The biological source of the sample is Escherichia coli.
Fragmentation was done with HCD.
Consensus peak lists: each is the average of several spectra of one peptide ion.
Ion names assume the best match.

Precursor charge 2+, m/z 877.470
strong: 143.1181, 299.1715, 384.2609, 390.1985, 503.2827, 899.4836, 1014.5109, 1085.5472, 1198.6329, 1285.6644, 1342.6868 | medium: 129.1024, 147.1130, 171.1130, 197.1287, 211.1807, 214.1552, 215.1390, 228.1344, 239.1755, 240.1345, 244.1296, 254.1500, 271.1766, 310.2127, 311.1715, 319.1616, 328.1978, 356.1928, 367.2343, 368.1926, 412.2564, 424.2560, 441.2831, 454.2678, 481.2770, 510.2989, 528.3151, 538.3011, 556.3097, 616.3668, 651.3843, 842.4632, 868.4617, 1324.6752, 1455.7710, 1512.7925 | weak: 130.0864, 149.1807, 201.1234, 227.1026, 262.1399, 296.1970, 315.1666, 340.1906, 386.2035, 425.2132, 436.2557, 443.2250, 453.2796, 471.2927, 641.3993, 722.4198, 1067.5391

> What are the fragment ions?
147.11 is y1 +K | 262.14 is y2 +D | 319.16 is y3 +G | 390.20 is y4 +A | 503.28 is y5 +L | 616.37 is y6 +I | 842.46 is y8 +PE | 899.48 is y9 +G | 1014.51 is y10 +D | 1085.55 is y11 +A | 1198.63 is y12 +L | 1285.66 is y13 +S | 1342.69 is y14 +G | 1455.77 is y15 +I | 1512.79 is y16 +G | 171.11 is b2 +GI | 299.17 is b4 +AG | 412.26 is b5 +I | 556.31 is b7 +GS | 129.10 is y1-H2O | 130.09 is y1-NH3 | 244.13 is y2-H2O | 1067.54 is y11-H2O | 1324.68 is y14-H2O | 538.30 is b7-H2O | 651.38 is b8-H2O | 722.42 is b9-H2O | 143.12 is a2 | 214.16 is a3 | 271.18 is a4 | 384.26 is a5 | 528.32 is a7 | 868.46 is parent-H2O^2 | 201.12 is internal SL | 227.10 is internal PE | 228.13 is internal GIG | 315.17 is internal GIGS | 340.19 is internal PEI

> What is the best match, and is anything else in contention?
GIAGIGSLADGPEILAGDK
Match confidence: 99%

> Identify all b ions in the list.
b2, b4, b5 and b7.

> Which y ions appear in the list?
y1, y2, y3, y4, y5, y6, y8, y9, y10, y11, y12, y13, y14, y15 and y16.

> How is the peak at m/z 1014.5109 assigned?
Ion: y10. m/z: 1014.5109. Corresponds to the last 10 residues (DGPEILAGDK), charge 1+.